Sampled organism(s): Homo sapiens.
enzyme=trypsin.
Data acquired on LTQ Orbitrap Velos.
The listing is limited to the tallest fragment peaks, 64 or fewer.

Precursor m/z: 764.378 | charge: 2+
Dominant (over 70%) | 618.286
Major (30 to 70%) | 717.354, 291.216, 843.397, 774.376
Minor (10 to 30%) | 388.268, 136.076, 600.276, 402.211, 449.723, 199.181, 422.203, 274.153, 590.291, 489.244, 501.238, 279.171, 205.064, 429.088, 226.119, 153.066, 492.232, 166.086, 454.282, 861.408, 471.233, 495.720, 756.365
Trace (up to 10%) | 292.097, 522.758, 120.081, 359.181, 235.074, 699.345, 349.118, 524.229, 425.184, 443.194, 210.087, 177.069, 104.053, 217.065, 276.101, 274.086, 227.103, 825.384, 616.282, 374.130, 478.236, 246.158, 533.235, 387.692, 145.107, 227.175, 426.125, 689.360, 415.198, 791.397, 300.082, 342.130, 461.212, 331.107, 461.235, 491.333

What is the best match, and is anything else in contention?
(itraq4)-EQSEVGSM(ox)GALLF - very strong, 99%

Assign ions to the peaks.
166.086 [y1], 279.171 [y2], 274.153 [b1], 402.211 [b2], 489.244 [b3], 618.286 [b4], 717.354 [b5], 774.376 [b6], 861.408 [b7], 471.233 [b3-H2O], 600.276 [b4-H2O], 699.345 [b5-H2O], 756.365 [b6-H2O], 843.397 [b7-H2O], 246.158 [a1], 590.291 [a4], 689.360 [a5], 177.069 [internal M(ox)G-CO], 199.181 [internal LL-CO], 205.064 [internal M(ox)G], 217.065 [internal SM(ox)-H2O], 227.175 [internal LL], 235.074 [internal SM(ox)], 274.086 [internal GSM(ox)-H2O], 276.101 [internal M(ox)GA], 292.097 [internal GSM(ox)], 349.118 [internal GSM(ox)G], 104.053 [Imm-M], 120.081 [Imm-F]

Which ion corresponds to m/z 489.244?
The peak at m/z 489.244 is the ion b3, which here means the first 3 residues (EQS), charge 1+.

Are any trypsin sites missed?
No missed sites.

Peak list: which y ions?
y1 and y2.

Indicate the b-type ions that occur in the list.
b1, b2, b3, b4, b5, b6 and b7.